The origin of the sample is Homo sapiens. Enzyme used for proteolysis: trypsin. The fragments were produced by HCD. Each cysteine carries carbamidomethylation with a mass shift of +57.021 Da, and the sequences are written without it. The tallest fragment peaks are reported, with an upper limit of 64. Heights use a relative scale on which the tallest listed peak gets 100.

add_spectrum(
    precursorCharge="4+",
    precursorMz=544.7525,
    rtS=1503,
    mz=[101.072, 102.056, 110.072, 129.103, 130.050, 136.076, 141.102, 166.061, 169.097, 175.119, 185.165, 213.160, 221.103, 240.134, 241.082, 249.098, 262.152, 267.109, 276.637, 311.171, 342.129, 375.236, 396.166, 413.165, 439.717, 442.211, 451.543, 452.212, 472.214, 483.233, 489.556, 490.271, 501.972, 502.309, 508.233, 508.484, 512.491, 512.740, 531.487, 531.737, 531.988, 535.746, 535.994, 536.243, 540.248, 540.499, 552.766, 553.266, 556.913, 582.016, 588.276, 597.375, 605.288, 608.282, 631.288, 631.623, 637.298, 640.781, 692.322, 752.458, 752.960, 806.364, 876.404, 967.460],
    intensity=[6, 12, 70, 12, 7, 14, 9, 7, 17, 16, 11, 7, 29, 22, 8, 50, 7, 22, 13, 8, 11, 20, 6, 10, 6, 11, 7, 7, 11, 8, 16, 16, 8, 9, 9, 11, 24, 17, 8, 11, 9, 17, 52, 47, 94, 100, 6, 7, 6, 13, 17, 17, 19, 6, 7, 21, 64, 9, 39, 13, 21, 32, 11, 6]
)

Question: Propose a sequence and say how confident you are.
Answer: {"EHFRPTQSYSHNSDDLSR": "99%"}

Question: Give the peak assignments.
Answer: imm Q = 101.072 | a1 = 102.056 | imm H = 110.072 | imm Y = 136.076 | y1 = 175.119 | b2-H2O = 249.098 | y2 = 262.152 | b2 = 267.109 | b4-H2O^2+ = 276.637 | y3 = 375.236 | b3-H2O = 396.166 | b7-H2O^2+ = 439.717 | y8^2+ = 472.214 | b8-H2O^2+ = 483.233 | y17^4+ = 512.491 | y17^4+ isotope = 512.740 | y14^3+ = 536.243 | prec-H2O^4+ = 540.248 | prec-NH3^4+ = 540.499 | y15^3+ = 588.276 | y5 = 605.288 | b10-H2O^2+ = 608.282 | y16^3+ = 637.298 | y11^2+ = 640.781 | y6 = 692.322 | y7 = 806.364